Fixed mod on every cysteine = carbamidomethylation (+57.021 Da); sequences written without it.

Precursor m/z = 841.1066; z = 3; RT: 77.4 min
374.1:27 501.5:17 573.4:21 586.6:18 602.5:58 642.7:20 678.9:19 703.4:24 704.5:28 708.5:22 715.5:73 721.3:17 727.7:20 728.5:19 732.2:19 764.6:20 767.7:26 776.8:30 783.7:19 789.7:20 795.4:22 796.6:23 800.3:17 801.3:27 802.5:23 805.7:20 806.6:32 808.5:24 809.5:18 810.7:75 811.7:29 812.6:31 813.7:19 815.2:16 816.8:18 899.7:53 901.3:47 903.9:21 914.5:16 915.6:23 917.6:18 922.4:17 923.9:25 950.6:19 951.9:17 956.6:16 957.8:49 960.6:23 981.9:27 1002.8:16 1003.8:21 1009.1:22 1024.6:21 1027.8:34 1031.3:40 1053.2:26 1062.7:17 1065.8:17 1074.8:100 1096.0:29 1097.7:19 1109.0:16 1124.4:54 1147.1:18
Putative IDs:
#1 CNVSFLLSEDGSGKGAALITAVGVR (0.99)
Theoretical neutral mass: 2520.3006 Da
Precursor mass error: -1.1 ppm
Intensity explained: 37%
Precursor neutral mass: 2520.298 Da
Order taken from the database: C1-N2, L7-S8, E9-K14, G15-A16, A17-L18, A21-R25
Annotated peaks:
mz,ion
501.5,y(5)
602.5,y(6)
715.5,y(7)
899.7,y(9)
1027.8,y(11)
801.3,y(17)^2+
901.3,y(19)^2+
957.8,y(20)^2+
1031.3,y(21)^2+
1074.8,y(22)^2+
1124.4,y(23)^2+
960.6,b(19)^2+
704.5,b(6)-NH3
806.6,a(7)

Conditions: The origin of the sample is Ovis aries. Experimental condition: strain: Ile-de-France; material: granulosa cells from preovulatory follicles; fraction: gel band 1. Digest: trypsin. Acquisition was done on LTQ Orbitrap Velos. Fragment m/z values are accurate only to about 0.5.